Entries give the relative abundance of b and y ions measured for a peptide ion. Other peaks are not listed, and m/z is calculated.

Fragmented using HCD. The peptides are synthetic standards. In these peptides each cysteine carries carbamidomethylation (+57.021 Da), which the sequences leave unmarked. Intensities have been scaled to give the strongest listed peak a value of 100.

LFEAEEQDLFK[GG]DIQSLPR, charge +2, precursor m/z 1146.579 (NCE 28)
mz 175.119 rel_int 9 assignment y1
mz 261.160 rel_int 14 assignment b2
mz 272.172 rel_int 100 assignment y2
mz 385.256 rel_int 22 assignment y3
mz 390.202 rel_int 21 assignment b3
mz 461.239 rel_int 11 assignment b4
mz 472.288 rel_int 60 assignment y4
mz 590.282 rel_int 19 assignment b5
mz 600.346 rel_int 42 assignment y5
mz 713.430 rel_int 35 assignment y6
mz 719.325 rel_int 13 assignment b6
mz 828.457 rel_int 84 assignment y7
mz 847.383 rel_int 13 assignment b7
mz 851.942 rel_int 9 assignment y13^2
mz 916.463 rel_int 10 assignment y14^2
mz 951.981 rel_int 38 assignment y15^2
mz 962.410 rel_int 39 assignment b8
mz 1016.503 rel_int 34 assignment y16^2
mz 1070.595 rel_int 73 assignment y8
mz 1075.494 rel_int 34 assignment b9
mz 1090.037 rel_int 32 assignment y17^2
mz 1217.664 rel_int 85 assignment y9
mz 1222.563 rel_int 20 assignment b10
mz 1330.748 rel_int 43 assignment y10
mz 1445.775 rel_int 61 assignment y11
mz 1464.701 rel_int 18 assignment b11
mz 1573.833 rel_int 31 assignment y12
mz 1579.728 rel_int 14 assignment b12
mz 1692.812 rel_int 10 assignment b13
mz 1702.876 rel_int 27 assignment y13
mz 1820.870 rel_int 9 assignment b14
mz 1831.918 rel_int 12 assignment y14

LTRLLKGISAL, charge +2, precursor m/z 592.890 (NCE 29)
mz 132.102 rel_int 19 assignment y1
mz 203.139 rel_int 23 assignment y2
mz 215.139 rel_int 15 assignment b2
mz 290.171 rel_int 43 assignment y3
mz 299.208 rel_int 5 assignment b5^2
mz 363.255 rel_int 5 assignment b6^2
mz 371.240 rel_int 18 assignment b3
mz 391.766 rel_int 10 assignment b7^2
mz 403.255 rel_int 5 assignment y4
mz 448.308 rel_int 48 assignment b8^2
mz 460.277 rel_int 11 assignment y5
mz 484.324 rel_int 14 assignment b4
mz 485.824 rel_int 4 assignment y9^2
mz 491.824 rel_int 46 assignment b9^2
mz 527.343 rel_int 100 assignment b10^2
mz 536.348 rel_int 89 assignment y10^2
mz 588.372 rel_int 24 assignment y6
mz 597.408 rel_int 87 assignment b5
mz 701.456 rel_int 4 assignment y7
mz 725.503 rel_int 74 assignment b6
mz 782.525 rel_int 23 assignment b7
mz 814.540 rel_int 6 assignment y8
mz 895.609 rel_int 78 assignment b8
mz 970.641 rel_int 3 assignment y9
mz 982.641 rel_int 7 assignment b9
mz 1053.678 rel_int 4 assignment b10
mz 1071.688 rel_int 4 assignment y10

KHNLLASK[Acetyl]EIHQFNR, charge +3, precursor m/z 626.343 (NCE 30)
mz 175.119 rel_int 14 assignment y1
mz 266.161 rel_int 23 assignment b2
mz 289.162 rel_int 7 assignment y2
mz 351.178 rel_int 23 assignment y5^2
mz 380.204 rel_int 5 assignment b3
mz 407.720 rel_int 11 assignment y6^2
mz 436.230 rel_int 18 assignment y3
mz 467.777 rel_int 7 assignment b8^2
mz 493.288 rel_int 5 assignment b4
mz 532.298 rel_int 14 assignment b9^2
mz 557.294 rel_int 9 assignment y8^2
mz 564.289 rel_int 48 assignment y4
mz 600.810 rel_int 23 assignment y9^2
mz 606.372 rel_int 2 assignment b5
mz 636.328 rel_int 39 assignment y10^2
mz 657.370 rel_int 9 assignment b11^2
mz 677.409 rel_int 2 assignment b6
mz 692.870 rel_int 45 assignment y11^2
mz 701.348 rel_int 57 assignment y5
mz 721.399 rel_int 7 assignment b12^2
mz 749.412 rel_int 41 assignment y12^2
mz 806.434 rel_int 100 assignment y13^2
mz 814.432 rel_int 25 assignment y6
mz 874.963 rel_int 50 assignment y14^2
mz 934.547 rel_int 5 assignment b8
mz 943.474 rel_int 23 assignment y7
mz 1063.589 rel_int 11 assignment b9
mz 1113.580 rel_int 5 assignment y8
mz 1176.674 rel_int 9 assignment b10
mz 1200.612 rel_int 20 assignment y9
mz 1271.649 rel_int 23 assignment y10
mz 1384.733 rel_int 7 assignment y11

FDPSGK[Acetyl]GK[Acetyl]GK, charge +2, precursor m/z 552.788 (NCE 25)
mz 204.134 rel_int 1 assignment y2
mz 263.103 rel_int 7 assignment b2
mz 421.740 rel_int 100 assignment y8^2
mz 431.261 rel_int 2 assignment y4
mz 479.254 rel_int 4 assignment y9^2
mz 658.388 rel_int 3 assignment y6
mz 674.314 rel_int 1 assignment b6
mz 745.420 rel_int 3 assignment y7
mz 842.473 rel_int 14 assignment y8
mz 957.500 rel_int 1 assignment y9

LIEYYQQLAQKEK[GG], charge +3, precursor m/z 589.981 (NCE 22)
mz 227.175 rel_int 28 assignment b2
mz 261.156 rel_int 7 assignment y1
mz 323.680 rel_int 1 assignment y4^2
mz 356.218 rel_int 6 assignment b3
mz 359.198 rel_int 5 assignment y5^2
mz 390.198 rel_int 2 assignment y2
mz 415.740 rel_int 3 assignment y6^2
mz 479.769 rel_int 3 assignment y7^2
mz 518.293 rel_int 7 assignment y3
mz 519.281 rel_int 5 assignment b4
mz 543.799 rel_int 2 assignment y8^2
mz 625.330 rel_int 9 assignment y9^2
mz 646.352 rel_int 13 assignment y4
mz 682.345 rel_int 2 assignment b5
mz 706.862 rel_int 18 assignment y10^2
mz 717.389 rel_int 28 assignment y5
mz 771.383 rel_int 100 assignment y11^2
mz 810.403 rel_int 4 assignment b6
mz 827.925 rel_int 16 assignment y12^2
mz 830.473 rel_int 11 assignment y6
mz 938.462 rel_int 12 assignment b7
mz 958.532 rel_int 5 assignment y7
mz 1051.546 rel_int 3 assignment b8

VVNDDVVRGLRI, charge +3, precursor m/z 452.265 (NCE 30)
mz 132.102 rel_int 6 assignment y1
mz 199.144 rel_int 7 assignment b2
mz 406.777 rel_int 8 assignment y7^2
mz 458.309 rel_int 4 assignment y4
mz 464.290 rel_int 11 assignment y8^2
mz 521.804 rel_int 6 assignment y9^2
mz 578.825 rel_int 100 assignment y10^2
mz 628.359 rel_int 46 assignment y11^2

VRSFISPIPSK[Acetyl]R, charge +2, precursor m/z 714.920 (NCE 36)
mz 175.119 rel_int 70 assignment y1
mz 256.177 rel_int 26 assignment b2
mz 343.209 rel_int 7 assignment b3
mz 490.277 rel_int 8 assignment b4
mz 529.309 rel_int 59 assignment y4
mz 603.361 rel_int 8 assignment b5
mz 665.385 rel_int 19 assignment y11^2
mz 690.393 rel_int 23 assignment b6
mz 739.446 rel_int 71 assignment y6
mz 826.478 rel_int 100 assignment y7
mz 900.530 rel_int 74 assignment b8
mz 939.562 rel_int 38 assignment y8
mz 1084.615 rel_int 7 assignment b10
mz 1086.631 rel_int 31 assignment y9
mz 1173.663 rel_int 76 assignment y10

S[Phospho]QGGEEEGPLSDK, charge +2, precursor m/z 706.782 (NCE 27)
mz 147.113 rel_int 17 assignment y1
mz 262.140 rel_int 20 assignment y2
mz 296.064 rel_int 14 assignment b2
mz 349.172 rel_int 46 assignment y3
mz 353.086 rel_int 9 assignment b3
mz 462.256 rel_int 3 assignment y4
mz 616.330 rel_int 59 assignment y6
mz 623.283 rel_int 4 assignment y12^2
mz 745.373 rel_int 35 assignment y7
mz 874.415 rel_int 51 assignment y8
mz 1003.458 rel_int 17 assignment y9
mz 1060.479 rel_int 100 assignment y10
mz 1117.501 rel_int 80 assignment y11

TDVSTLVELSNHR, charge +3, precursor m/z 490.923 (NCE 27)
mz 175.119 rel_int 7 assignment y1
mz 217.082 rel_int 76 assignment b2
mz 257.130 rel_int 2 assignment y4^2
mz 312.178 rel_int 6 assignment y2
mz 313.672 rel_int 6 assignment y5^2
mz 316.150 rel_int 10 assignment b3
mz 378.193 rel_int 6 assignment y6^2
mz 403.182 rel_int 3 assignment b4
mz 426.221 rel_int 11 assignment y3
mz 427.728 rel_int 19 assignment y7^2
mz 484.270 rel_int 23 assignment y8^2
mz 504.230 rel_int 1 assignment b5
mz 513.253 rel_int 39 assignment y4
mz 534.793 rel_int 33 assignment y9^2
mz 578.309 rel_int 100 assignment y10^2
mz 617.314 rel_int 4 assignment b6
mz 626.337 rel_int 36 assignment y5
mz 627.844 rel_int 89 assignment y11^2
mz 685.357 rel_int 29 assignment y12^2
mz 716.383 rel_int 2 assignment b7
mz 755.379 rel_int 62 assignment y6
mz 845.425 rel_int 1 assignment b8
mz 854.448 rel_int 36 assignment y7
mz 967.532 rel_int 8 assignment y8
mz 1068.580 rel_int 3 assignment y9
mz 1155.612 rel_int 2 assignment y10

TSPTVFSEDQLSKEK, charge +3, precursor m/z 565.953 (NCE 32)
mz 147.113 rel_int 15 assignment y1
mz 189.087 rel_int 55 assignment b2
mz 276.155 rel_int 11 assignment y2
mz 286.140 rel_int 2 assignment b3
mz 302.687 rel_int 3 assignment y5^2
mz 366.716 rel_int 4 assignment y6^2
mz 404.250 rel_int 9 assignment y3
mz 424.230 rel_int 12 assignment y7^2
mz 488.751 rel_int 2 assignment y8^2
mz 491.282 rel_int 41 assignment y4
mz 532.267 rel_int 26 assignment y9^2
mz 604.366 rel_int 27 assignment y5
mz 605.801 rel_int 59 assignment y10^2
mz 633.324 rel_int 2 assignment b6
mz 655.335 rel_int 55 assignment y11^2
mz 705.859 rel_int 52 assignment y12^2
mz 710.851 rel_int 17 assignment b13^2
mz 732.425 rel_int 15 assignment y6
mz 754.386 rel_int 100 assignment y13^2
mz 775.373 rel_int 2 assignment b14^2
mz 797.902 rel_int 5 assignment y14^2
mz 847.452 rel_int 18 assignment y7
mz 976.495 rel_int 14 assignment y8
mz 1063.527 rel_int 39 assignment y9
mz 1210.595 rel_int 40 assignment y10
mz 1292.600 rel_int 1 assignment b12
mz 1309.663 rel_int 12 assignment y11
mz 1410.711 rel_int 6 assignment y12
mz 1420.695 rel_int 1 assignment b13

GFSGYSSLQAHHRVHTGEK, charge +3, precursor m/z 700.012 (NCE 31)
mz 147.113 rel_int 2 assignment y1
mz 205.097 rel_int 27 assignment b2
mz 292.129 rel_int 9 assignment b3
mz 333.177 rel_int 3 assignment y3
mz 434.225 rel_int 7 assignment y4
mz 550.789 rel_int 6 assignment y9^2
mz 571.283 rel_int 3 assignment y5
mz 586.308 rel_int 6 assignment y10^2
mz 650.337 rel_int 9 assignment y11^2
mz 670.352 rel_int 2 assignment y6
mz 706.879 rel_int 11 assignment y12^2
mz 750.395 rel_int 26 assignment y13^2
mz 793.911 rel_int 88 assignment y14^2
mz 826.453 rel_int 2 assignment y7
mz 875.443 rel_int 33 assignment y15^2
mz 883.430 rel_int 9 assignment b16^2
mz 903.953 rel_int 58 assignment y16^2
mz 947.469 rel_int 100 assignment y17^2
mz 963.512 rel_int 7 assignment y8
mz 1171.608 rel_int 3 assignment y10

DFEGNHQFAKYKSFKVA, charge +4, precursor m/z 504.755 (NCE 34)
mz 189.123 rel_int 78 assignment y2
mz 263.103 rel_int 71 assignment b2
mz 317.218 rel_int 17 assignment y3
mz 340.211 rel_int 8 assignment y6^2
mz 421.742 rel_int 18 assignment y7^2
mz 464.287 rel_int 11 assignment y4
mz 485.270 rel_int 31 assignment y12^3
mz 485.790 rel_int 12 assignment y8^2
mz 521.308 rel_int 14 assignment y9^2
mz 523.284 rel_int 19 assignment y13^3
mz 542.291 rel_int 100 assignment y14^3
mz 551.319 rel_int 33 assignment y5
mz 585.306 rel_int 94 assignment y15^3
mz 594.842 rel_int 15 assignment y10^2
mz 634.328 rel_int 14 assignment y16^3
mz 658.872 rel_int 19 assignment y11^2
mz 679.414 rel_int 22 assignment y6
mz 727.401 rel_int 15 assignment y12^2
mz 812.933 rel_int 6 assignment y14^2
mz 842.477 rel_int 15 assignment y7

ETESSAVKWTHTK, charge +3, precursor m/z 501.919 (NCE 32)
mz 147.113 rel_int 15 assignment y1
mz 231.098 rel_int 6 assignment b2
mz 248.160 rel_int 21 assignment y2
mz 385.219 rel_int 11 assignment y3
mz 400.724 rel_int 20 assignment y6^2
mz 416.706 rel_int 3 assignment b8^2
mz 450.259 rel_int 12 assignment y7^2
mz 485.777 rel_int 19 assignment y8^2
mz 486.267 rel_int 24 assignment y4
mz 529.293 rel_int 41 assignment y9^2
mz 572.809 rel_int 100 assignment y10^2
mz 637.330 rel_int 71 assignment y11^2
mz 672.346 rel_int 48 assignment y5
mz 679.323 rel_int 5 assignment b12^2
mz 687.854 rel_int 10 assignment y12^2
mz 800.441 rel_int 29 assignment y6
mz 899.510 rel_int 10 assignment y7
mz 970.547 rel_int 4 assignment y8
mz 1057.579 rel_int 4 assignment y9

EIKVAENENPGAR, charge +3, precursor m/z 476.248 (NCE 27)
mz 175.119 rel_int 3 assignment y1
mz 200.619 rel_int 28 assignment y4^2
mz 243.134 rel_int 2 assignment b2
mz 246.156 rel_int 1 assignment y2
mz 257.640 rel_int 3 assignment y5^2
mz 303.178 rel_int 12 assignment y3
mz 400.230 rel_int 100 assignment y4
mz 457.235 rel_int 1 assignment b8^2
mz 514.273 rel_int 27 assignment y5
mz 541.334 rel_int 2 assignment b5
mz 592.805 rel_int 7 assignment y11^2
mz 643.316 rel_int 6 assignment y6
mz 670.377 rel_int 3 assignment b6
mz 757.359 rel_int 2 assignment y7
mz 784.420 rel_int 4 assignment b7
mz 913.463 rel_int 5 assignment b8
mz 957.438 rel_int 1 assignment y9
mz 1027.505 rel_int 2 assignment b9